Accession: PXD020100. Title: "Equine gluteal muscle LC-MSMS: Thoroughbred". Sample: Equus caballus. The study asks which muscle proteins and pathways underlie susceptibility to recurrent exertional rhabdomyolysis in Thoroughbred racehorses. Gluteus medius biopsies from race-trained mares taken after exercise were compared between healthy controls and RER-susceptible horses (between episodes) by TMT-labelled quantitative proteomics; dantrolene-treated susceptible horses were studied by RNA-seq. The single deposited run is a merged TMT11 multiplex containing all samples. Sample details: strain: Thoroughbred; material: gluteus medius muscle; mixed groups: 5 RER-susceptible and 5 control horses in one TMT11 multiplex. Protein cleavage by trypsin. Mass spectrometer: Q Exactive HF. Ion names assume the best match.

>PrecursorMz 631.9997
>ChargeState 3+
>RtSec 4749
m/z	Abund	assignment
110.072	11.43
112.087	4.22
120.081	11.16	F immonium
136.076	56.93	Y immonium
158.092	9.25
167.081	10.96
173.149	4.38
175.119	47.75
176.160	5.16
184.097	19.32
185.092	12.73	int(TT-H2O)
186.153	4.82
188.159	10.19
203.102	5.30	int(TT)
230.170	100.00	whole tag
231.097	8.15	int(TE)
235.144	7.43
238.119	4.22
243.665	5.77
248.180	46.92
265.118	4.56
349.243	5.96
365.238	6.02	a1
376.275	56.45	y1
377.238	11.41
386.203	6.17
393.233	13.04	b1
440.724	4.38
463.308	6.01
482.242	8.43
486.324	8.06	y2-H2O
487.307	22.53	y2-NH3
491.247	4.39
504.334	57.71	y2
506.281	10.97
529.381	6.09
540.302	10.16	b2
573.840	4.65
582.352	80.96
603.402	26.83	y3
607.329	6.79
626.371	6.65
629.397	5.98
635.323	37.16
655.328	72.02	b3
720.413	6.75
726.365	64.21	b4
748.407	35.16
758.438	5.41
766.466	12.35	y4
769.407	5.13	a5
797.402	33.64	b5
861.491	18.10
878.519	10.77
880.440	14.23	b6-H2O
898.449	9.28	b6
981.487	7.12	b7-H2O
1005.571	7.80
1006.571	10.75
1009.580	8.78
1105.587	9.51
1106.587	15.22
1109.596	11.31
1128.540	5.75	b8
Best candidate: [TMT6plex]-YFDAATTEYVQK[TMT6plex] 99%
Calculated mass: 1892.9926 Da; Mass error: -8.1 ppm; Intensity explained: 53%; Cleavages seen: 10 of 11; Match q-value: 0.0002; Measured neutral mass: 1892.977 Da; Order not shown by the fragments: T7-E8